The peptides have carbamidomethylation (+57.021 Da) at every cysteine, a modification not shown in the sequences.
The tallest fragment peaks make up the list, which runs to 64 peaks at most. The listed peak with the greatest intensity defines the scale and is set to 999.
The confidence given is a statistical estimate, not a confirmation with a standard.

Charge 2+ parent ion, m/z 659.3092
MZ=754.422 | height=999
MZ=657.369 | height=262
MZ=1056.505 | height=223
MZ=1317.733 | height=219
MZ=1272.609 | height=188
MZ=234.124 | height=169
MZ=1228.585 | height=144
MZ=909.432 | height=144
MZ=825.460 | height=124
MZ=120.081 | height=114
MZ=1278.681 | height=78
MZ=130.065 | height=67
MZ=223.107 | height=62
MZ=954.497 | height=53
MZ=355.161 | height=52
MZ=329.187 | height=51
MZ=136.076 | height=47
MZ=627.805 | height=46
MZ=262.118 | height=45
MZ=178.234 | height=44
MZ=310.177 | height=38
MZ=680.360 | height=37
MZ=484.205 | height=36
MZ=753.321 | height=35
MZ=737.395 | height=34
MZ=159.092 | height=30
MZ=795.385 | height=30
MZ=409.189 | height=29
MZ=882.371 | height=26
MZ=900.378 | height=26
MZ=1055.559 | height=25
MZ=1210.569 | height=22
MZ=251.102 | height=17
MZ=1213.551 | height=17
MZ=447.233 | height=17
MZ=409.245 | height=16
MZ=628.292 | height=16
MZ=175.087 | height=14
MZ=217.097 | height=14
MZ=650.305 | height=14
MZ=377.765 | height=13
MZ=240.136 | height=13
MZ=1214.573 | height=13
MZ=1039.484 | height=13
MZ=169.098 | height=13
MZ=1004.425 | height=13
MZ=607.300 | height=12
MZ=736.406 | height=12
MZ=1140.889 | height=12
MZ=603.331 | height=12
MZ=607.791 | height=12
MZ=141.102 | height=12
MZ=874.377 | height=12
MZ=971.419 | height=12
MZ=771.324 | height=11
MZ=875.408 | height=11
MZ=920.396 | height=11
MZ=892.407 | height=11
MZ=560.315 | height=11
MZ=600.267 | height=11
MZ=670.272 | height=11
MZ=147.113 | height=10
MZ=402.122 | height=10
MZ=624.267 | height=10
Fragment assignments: 147.11 y1; 310.18 y2; 409.25 y3; 680.36 y6; 795.39 y7; 909.43 y8; 1056.51 y9; 262.12 b2; 409.19 b3; 892.41 y8-NH3; 1039.48 y9-NH3; 234.12 a2; 650.31 precursor-H2O++; 120.08 imm(F); 136.08 imm(Y)
Match: NFFNDGDVVYK - high
Molecular formula: C61H84N14O19
Precursor error: +0.1 ppm
Explained intensity: 24%
Residues whose order the peaks leave open: N1-F2, G6-V8

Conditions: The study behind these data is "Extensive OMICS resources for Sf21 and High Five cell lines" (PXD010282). Species listed for the study: Spodoptera frugiperda and Trichoplusia ni. Enzymatic digestion was performed using trypsin. Fragment m/z values are singly charged equivalents where a charge could be assigned, and as recorded otherwise.